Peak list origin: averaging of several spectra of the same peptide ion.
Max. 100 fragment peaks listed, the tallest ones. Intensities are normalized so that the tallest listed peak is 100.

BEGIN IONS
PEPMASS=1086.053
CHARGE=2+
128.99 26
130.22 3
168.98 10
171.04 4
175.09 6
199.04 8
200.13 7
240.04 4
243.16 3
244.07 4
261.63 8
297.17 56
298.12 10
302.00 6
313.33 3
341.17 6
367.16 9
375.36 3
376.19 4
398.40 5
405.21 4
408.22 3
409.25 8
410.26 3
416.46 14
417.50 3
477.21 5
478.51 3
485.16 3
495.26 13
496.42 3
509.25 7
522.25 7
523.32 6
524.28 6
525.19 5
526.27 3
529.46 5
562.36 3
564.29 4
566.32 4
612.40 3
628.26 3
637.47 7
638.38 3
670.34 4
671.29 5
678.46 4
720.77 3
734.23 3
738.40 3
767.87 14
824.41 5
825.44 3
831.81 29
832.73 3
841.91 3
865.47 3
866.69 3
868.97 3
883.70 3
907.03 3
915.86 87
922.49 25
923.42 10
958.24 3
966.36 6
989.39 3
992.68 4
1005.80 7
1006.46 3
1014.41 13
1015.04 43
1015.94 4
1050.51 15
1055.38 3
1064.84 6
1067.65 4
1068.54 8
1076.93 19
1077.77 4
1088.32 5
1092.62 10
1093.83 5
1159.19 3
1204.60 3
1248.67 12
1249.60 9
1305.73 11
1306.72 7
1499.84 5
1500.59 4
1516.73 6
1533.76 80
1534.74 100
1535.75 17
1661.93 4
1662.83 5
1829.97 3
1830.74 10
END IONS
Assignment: AAPTPAKPMGPN[+0.9840]DYMVIGLAR
Estimated confidence: 0.99
PTMs: deamidation on N12
Chemical formula: C96H155N25O28S2
Calculated mass: 2170.0915 Da
Matched intensity: 45%
Cleavages seen: 10 of 20
Protein: PTS system mannose-specific EIIAB component (manX, P69797)
Residues: 148-168
Taxon: Escherichia coli
Fragment ions:
m/z 175.09: y1
m/z 240.04: b3
m/z 341.17: b4
m/z 416.46: y4
m/z 417.50: y4 13C
m/z 509.25: b6
m/z 529.46: y5
m/z 637.47: b7
m/z 638.38: b7 13C
m/z 767.87: y14^2
m/z 831.81: y15^2
m/z 865.47: b9
m/z 915.86: y17^2
m/z 922.49: y8 or b10
m/z 1015.04: y19^2
m/z 1050.51: y20^2
m/z 1076.93: precursor-18^2
m/z 1249.60: y11 or b13
m/z 1516.73: y14-18
m/z 1534.74: y14
m/z 1535.75: y14 13C
m/z 1662.83: y15
m/z 1830.74: y17

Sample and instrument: This one is from Escherichia coli. Fragmentation was done with HCD. The fragment scans are low resolution (about ±0.5 m/z).